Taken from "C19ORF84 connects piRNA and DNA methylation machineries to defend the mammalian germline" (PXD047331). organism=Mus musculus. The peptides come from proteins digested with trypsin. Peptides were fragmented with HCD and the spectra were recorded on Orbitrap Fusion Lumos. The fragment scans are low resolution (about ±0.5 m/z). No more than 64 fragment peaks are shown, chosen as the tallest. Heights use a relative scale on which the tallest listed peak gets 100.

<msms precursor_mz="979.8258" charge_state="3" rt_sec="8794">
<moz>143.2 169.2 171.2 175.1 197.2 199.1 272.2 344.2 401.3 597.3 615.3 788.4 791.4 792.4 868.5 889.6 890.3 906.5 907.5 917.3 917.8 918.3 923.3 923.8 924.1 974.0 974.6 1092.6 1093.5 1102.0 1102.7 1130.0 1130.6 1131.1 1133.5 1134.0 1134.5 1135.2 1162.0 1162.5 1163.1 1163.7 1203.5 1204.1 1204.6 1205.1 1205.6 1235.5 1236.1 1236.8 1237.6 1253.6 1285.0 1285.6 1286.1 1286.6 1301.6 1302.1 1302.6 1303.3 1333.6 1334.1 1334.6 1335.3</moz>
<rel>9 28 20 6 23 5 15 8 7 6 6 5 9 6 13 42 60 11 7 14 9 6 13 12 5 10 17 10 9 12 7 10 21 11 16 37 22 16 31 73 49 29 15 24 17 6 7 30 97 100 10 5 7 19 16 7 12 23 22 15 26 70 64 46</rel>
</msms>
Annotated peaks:
175.1 y1
791.4 y6
906.5 y7
1092.6 y8
1334.6 y10
1134.0 y18²⁺
1162.5 y19²⁺
1236.1 y20²⁺
1285.6 y21²⁺
1334.1 y22²⁺
889.6 y22³⁺
171.2 b2
272.2 b3
615.3 b6
923.8 b17²⁺
597.3 b6-H2O
143.2 a2
974.0 prec-H2O³⁺
792.4 y6 isotope
907.5 y7 isotope
Proposed sequence: GLTPVFGPYTRPTESELWDM(ox)WAVIR 99%
Modified residues: oxidation on M20 | Molecular formula: C136H201N33O38S | Precursor mass error: +0.8 ppm | Intensity explained: 39% | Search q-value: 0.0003 | Species: Mus musculus | Precursor neutral mass: 2936.456 Da | Residues whose order the peaks leave open: G1-L2, P8-S15, E16-L17, M20-I24